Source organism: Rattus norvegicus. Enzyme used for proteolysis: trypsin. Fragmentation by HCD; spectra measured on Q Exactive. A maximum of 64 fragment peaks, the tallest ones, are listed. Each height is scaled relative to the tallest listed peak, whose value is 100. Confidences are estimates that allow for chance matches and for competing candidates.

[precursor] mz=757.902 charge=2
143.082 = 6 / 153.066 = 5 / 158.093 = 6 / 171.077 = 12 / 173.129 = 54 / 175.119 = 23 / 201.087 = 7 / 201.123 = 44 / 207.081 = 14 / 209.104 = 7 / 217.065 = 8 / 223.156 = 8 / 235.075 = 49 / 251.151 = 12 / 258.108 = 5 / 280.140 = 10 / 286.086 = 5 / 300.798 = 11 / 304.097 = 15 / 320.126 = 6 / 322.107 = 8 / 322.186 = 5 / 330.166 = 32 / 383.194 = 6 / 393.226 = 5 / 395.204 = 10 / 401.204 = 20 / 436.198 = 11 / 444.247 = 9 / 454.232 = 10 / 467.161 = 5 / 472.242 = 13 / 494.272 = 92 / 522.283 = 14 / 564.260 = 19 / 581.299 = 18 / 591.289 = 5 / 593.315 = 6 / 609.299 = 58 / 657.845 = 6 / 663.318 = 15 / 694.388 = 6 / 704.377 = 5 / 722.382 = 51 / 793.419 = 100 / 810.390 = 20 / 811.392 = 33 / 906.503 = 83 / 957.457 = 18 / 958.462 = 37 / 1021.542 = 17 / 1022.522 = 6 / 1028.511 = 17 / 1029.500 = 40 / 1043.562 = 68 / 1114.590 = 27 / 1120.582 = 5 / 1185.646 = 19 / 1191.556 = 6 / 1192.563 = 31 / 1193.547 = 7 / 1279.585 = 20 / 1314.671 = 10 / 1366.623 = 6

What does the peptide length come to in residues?
14 residues.

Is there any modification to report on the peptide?
None.

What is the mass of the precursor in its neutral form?
1513.789 Da, from (m/z − 1.00728) × 2.

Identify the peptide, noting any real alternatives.
SLEAAHLAIDVGYR, probability 99%

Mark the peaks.
175.12 y1; 395.20 y3; 494.27 y4; 1043.56 y9; 522.28 y9²⁺; 1114.59 y10; 1185.65 y11; 593.32 y11²⁺; 1314.67 y12; 657.85 y12²⁺; 201.12 b2; 330.17 b3; 401.20 b4; 472.24 b5; 609.30 b6; 722.38 b7; 793.42 b8; 906.50 b9; 1021.54 b10; 158.09 y1-NH3; 383.19 b4-H2O; 454.23 b5-H2O; 591.29 b6-H2O; 704.38 b7-H2O; 173.13 a2; 444.25 a5; 694.39 a7; 143.08 int AA; 201.09 int EA; 209.10 int AH; 223.16 int HL-CO; 251.15 int HL; 280.14 int AAH; 322.19 int AHL; 393.23 int AAHL
Likely also present: M[+15.9949]SSYAFFVQTC[+57.0215]R (2+), giving 235.08 b2; 322.11 b3; 436.20 y3; 564.26 y4; 810.39 y6; 957.46 y7; 1191.56 y9